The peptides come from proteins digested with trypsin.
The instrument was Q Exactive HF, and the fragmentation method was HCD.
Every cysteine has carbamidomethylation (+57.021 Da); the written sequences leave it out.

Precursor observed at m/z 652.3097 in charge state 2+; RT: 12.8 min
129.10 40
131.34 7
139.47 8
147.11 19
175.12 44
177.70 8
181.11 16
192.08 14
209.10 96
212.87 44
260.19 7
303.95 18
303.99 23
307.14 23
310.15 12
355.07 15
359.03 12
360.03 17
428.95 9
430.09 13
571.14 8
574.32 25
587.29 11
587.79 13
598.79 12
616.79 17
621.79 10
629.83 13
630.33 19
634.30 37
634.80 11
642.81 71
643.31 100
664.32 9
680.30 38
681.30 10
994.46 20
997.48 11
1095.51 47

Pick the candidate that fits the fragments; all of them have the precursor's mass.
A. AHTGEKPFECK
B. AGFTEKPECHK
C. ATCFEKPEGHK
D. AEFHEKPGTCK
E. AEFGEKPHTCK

A, namely AHTGEKPFECK. b and y ions matched to peaks: 9 for A, 2 for B, 2 for C, 4 for D and 4 for E.

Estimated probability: 0.99
Explained peaks: y1-H2O = 129.10, y1 = 147.11, a2 = 181.11, b2 = 209.10, y2 = 307.14, b3 = 310.15, y10 2+ = 616.79, parent-H2O 2+ = 643.31, y5 = 680.30, y8 = 994.46, b9 = 997.48, y9 = 1095.51